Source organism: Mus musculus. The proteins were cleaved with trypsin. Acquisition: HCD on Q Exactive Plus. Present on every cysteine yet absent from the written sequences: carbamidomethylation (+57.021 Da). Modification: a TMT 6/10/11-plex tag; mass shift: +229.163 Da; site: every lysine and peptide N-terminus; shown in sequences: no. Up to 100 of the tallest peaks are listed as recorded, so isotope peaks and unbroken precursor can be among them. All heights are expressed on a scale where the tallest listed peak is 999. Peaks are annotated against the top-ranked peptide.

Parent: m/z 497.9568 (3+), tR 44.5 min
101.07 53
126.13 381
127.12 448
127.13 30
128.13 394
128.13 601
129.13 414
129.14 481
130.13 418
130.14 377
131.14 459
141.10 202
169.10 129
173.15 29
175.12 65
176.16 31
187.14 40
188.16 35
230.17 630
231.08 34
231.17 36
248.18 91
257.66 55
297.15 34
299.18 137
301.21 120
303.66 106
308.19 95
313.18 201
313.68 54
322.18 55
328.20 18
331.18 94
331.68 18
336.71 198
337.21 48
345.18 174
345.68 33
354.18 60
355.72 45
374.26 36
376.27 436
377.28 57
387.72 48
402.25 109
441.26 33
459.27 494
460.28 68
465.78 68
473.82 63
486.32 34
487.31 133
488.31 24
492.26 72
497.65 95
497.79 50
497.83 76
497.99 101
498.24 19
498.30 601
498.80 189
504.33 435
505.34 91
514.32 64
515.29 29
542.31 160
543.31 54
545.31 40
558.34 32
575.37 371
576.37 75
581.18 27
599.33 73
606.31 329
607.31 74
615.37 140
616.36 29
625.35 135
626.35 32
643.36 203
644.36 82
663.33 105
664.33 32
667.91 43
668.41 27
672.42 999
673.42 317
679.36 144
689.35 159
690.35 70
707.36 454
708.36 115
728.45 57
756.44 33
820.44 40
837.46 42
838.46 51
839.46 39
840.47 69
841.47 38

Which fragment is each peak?
376.27 is y1, 504.33 is y2, 575.37 is y3, 672.42 is y4, 336.71 is y4 2+, 301.21 is b1, 402.25 is b2, 459.27 is b3, 606.31 is b4, 707.36 is b5, 820.44 is b6, 486.32 is y2-H2O, 487.31 is y2-NH3, 558.34 is y3-NH3, 328.20 is y4-NH3 2+, 441.26 is b3-H2O, 542.31 is b4-CH4SO, 643.36 is b5-CH4SO, 689.35 is b5-H2O, 374.26 is a2, 679.36 is a5, 141.10 is PA-CO internal, 169.10 is PA internal, 297.15 is PAQ internal, 101.07 is imm(Q), 230.17 is tag ion, 126.13 is reporter, 127.12 is reporter, 127.13 is reporter, 128.13 is reporter, 128.13 is reporter, 129.13 is reporter, 129.14 is reporter, 130.13 is reporter, 130.14 is reporter, 131.14 is reporter, 231.17 is tag ion isotope, 337.21 is y4 2+ isotope, 377.28 is y1 isotope, 460.28 is b3 isotope, 488.31 is y2-NH3 isotope, 505.34 is y2 isotope, 543.31 is b4-CH4SO isotope, 576.37 is y3 isotope, 607.31 is b4 isotope, 644.36 is b5-CH4SO isotope, 673.42 is y4 isotope, 690.35 is b5-H2O isotope, 708.36 is b5 isotope

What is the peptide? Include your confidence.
{"ATGM[Oxidation]TLPAQK": 0.99}

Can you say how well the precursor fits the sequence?
m/z (calc) = 497.9584; error = -3.1 ppm.

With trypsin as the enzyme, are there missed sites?
Zero.

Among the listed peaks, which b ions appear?
b1, b2, b3, b4, b5 and b6.

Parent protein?
Antiviral innate immune response receptor RIG-I (Rigi, Q6Q899), residues 671 to 680.